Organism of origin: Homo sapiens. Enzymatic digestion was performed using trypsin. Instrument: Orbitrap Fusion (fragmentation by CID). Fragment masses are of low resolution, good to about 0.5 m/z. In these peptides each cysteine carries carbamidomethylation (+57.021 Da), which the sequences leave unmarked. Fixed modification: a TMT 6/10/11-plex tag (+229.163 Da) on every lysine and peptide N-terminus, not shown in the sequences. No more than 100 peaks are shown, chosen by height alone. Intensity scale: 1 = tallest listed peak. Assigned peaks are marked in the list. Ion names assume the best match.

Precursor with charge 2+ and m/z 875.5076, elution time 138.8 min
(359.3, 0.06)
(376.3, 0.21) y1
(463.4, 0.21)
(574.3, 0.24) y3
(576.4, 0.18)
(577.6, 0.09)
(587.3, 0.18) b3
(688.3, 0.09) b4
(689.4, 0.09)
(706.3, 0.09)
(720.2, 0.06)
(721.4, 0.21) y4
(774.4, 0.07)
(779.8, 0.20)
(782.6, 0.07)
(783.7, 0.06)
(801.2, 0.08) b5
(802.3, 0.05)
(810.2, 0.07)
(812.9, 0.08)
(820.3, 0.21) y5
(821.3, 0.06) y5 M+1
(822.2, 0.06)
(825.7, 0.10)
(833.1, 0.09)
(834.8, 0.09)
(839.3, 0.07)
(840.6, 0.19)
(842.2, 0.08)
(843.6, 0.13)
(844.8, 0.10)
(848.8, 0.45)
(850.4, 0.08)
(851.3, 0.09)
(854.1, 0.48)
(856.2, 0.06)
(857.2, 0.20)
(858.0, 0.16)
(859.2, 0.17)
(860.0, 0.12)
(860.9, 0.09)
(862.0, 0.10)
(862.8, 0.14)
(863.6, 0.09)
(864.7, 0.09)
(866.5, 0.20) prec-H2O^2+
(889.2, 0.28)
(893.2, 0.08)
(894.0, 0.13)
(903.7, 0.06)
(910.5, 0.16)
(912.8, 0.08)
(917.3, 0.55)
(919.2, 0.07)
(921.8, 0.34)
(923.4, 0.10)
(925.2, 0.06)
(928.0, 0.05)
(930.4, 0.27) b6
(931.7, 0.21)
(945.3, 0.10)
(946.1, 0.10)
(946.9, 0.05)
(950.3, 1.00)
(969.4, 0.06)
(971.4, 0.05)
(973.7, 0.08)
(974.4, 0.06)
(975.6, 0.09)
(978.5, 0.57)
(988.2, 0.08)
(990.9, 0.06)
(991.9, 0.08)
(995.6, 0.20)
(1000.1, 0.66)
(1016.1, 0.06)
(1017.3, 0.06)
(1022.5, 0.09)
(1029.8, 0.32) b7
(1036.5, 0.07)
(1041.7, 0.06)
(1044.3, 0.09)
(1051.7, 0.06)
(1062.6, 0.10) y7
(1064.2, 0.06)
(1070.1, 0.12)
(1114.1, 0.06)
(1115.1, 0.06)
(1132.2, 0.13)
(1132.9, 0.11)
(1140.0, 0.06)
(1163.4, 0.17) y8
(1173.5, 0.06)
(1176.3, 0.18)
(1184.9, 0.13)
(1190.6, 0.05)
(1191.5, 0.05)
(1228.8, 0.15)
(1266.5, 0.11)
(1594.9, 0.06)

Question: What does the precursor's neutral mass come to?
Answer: (m/z − 1.00728) × 2 = 1749.001 Da.

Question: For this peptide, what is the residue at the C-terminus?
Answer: Lysine (K).

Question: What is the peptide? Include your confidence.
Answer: ELDTIEVFPTK (prob. 99%)

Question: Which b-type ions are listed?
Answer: b3, b4, b5, b6 and b7.